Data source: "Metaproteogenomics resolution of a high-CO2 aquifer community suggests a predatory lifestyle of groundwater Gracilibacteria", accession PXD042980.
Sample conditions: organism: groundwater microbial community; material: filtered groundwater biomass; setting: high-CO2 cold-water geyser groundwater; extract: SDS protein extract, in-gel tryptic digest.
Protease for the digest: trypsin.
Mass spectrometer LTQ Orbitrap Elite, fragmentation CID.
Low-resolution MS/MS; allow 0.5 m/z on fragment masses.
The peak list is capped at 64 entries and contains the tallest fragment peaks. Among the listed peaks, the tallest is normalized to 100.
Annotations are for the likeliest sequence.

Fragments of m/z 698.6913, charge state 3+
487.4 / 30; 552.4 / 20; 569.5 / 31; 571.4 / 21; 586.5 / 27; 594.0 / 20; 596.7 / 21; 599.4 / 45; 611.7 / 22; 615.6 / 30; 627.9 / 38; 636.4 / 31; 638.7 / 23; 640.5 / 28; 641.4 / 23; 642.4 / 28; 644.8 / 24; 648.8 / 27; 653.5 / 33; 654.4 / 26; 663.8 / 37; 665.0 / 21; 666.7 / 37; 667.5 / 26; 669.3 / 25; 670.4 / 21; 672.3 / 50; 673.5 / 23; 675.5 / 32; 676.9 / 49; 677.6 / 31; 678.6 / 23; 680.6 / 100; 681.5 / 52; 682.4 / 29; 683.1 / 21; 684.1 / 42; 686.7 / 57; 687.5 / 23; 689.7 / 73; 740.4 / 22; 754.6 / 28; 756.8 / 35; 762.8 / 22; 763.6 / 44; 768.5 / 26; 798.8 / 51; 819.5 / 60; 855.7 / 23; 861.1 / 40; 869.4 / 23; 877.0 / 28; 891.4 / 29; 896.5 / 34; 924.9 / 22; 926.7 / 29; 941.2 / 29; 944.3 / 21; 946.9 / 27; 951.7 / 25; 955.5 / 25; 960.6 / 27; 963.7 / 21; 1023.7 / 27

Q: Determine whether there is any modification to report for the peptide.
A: None to report.

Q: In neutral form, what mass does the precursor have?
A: A neutral mass of 2093.052 Da follows from (m/z − 1.00728) × 3.

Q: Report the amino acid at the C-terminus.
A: Arginine, symbol R.

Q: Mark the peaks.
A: 487.4 is y5+ | 615.6 is y6+ +Q | 663.8 is y12++ | 763.6 is y14++ +AQ | 855.7 is y16++ +LA | 891.4 is y17++ +A | 569.5 is b6+ | 640.5 is b7+ +A | 768.5 is b8+ +Q | 861.1 is b16++ | 896.5 is b17++ +A | 960.6 is b19++ or y9-NH3+

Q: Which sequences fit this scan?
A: ALEALAAQADYQSFQLAGAR
Confidence in the match: high
Could also be: none

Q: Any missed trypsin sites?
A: Missed sites: 0.

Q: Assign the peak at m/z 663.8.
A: At m/z 663.8 the ion is y12++, which denotes the last 12 residues (ADYQSFQLAGAR), charge 2+.

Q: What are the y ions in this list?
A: y5, y6, y12, y14, y16 and y17.